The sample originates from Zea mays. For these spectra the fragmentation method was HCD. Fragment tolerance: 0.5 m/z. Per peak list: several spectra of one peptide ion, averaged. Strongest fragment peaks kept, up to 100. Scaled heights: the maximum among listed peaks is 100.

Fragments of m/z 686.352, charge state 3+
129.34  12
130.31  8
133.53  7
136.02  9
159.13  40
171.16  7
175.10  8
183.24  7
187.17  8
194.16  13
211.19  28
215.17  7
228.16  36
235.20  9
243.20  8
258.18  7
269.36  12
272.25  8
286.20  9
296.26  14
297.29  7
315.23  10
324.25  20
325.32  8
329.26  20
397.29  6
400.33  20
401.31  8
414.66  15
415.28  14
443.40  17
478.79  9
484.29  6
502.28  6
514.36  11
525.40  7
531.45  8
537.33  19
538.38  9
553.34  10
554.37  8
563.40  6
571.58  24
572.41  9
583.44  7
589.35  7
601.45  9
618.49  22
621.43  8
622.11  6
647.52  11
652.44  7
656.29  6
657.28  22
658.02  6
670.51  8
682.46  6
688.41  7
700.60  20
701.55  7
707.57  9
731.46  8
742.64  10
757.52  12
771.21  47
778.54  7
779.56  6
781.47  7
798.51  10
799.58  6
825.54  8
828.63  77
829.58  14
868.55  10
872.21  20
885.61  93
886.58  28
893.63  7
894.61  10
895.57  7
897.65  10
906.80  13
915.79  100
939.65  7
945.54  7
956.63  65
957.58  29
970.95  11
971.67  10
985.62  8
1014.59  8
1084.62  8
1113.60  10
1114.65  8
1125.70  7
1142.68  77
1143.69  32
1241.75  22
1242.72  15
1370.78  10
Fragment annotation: immonium W (159.13), b2-NH3 (211.19), b2 (228.16), b3 (315.23), y3-NH3 (400.33), y8^2+ (443.40), y9^2+ (478.79), y4-NH3 or y14^3+ (514.36), y4 (531.45), y5-NH3 (601.45), y5 (618.49), y11^2+ (621.43), y6 (731.46), y13^2+ (742.64), y14^2+ (771.21), b8-H2O (798.51), b8-H2O 13C (799.58), y7 or y15^2+ (828.63), y8-NH3 (868.55), y16^2+ (872.21), y8 (885.61), y8 13C (886.58), y17^2+ (915.79), y9-NH3 (939.65), y9 (956.63), y9 13C (957.58), b10-NH3 (1084.62), y10-NH3 (1125.70), y10 (1142.68), y10 13C (1143.69), y11 (1241.75), y11 13C (1242.72), y12 (1370.78)
Matches:
1. VQSSN(+0.98)GLEVWAGPLSNNRK: 0.99
PTMs: deamidation on N5; Monoisotopic mass: 2056.0338 Da; Bond coverage: 12 of 18; Order not fixed by the main ion series: V1-Q2, S4-N5, G12-P13, N16-K19